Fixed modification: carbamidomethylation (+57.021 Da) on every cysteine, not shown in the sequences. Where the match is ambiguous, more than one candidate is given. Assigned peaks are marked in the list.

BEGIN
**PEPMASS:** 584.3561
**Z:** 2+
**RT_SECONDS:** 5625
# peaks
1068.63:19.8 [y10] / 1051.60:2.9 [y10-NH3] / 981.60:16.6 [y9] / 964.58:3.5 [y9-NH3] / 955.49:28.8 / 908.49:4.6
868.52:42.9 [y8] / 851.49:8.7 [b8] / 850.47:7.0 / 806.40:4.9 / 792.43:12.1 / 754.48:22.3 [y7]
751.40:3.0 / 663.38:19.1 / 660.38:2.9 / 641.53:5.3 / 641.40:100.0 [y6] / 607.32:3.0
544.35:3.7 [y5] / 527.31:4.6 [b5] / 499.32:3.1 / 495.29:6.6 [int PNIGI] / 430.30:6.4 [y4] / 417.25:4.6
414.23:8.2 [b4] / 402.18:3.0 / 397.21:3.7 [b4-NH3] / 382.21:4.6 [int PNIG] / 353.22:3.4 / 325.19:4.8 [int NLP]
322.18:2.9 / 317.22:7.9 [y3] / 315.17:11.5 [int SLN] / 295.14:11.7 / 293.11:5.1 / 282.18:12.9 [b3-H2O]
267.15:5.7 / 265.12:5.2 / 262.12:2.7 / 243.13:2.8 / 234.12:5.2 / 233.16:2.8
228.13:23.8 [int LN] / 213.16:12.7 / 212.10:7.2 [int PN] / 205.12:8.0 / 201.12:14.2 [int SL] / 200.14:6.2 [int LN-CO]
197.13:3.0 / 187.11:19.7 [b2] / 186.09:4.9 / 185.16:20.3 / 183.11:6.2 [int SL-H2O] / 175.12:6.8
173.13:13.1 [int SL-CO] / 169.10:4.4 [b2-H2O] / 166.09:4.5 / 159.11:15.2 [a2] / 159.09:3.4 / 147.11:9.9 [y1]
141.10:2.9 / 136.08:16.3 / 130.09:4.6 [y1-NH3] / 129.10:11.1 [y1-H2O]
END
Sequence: VSLNLPNIGIK
Match confidence: near certain
Modifications: none | Mass error: -4.0 ppm | Observed mass: 1166.698 Da | Order taken from the database: G9-I10
Likely also present: VLYEFVLER, charge 2, m/z 584.32; its peaks: y1 175.12, b2 213.16, y3 417.25, y5 663.38, b6 751.40, y6 792.43, y7 955.49

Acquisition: The sample comes from Cricetulus griseus. Experimental condition: strain: CHO-K1 (monoclonal antibody producing); material: cells; medium: SFM-II; treatment: temperature shift to 31 °C. Protein cleavage by trypsin. Which instrument and fragmentation? Orbitrap Eclipse and HCD.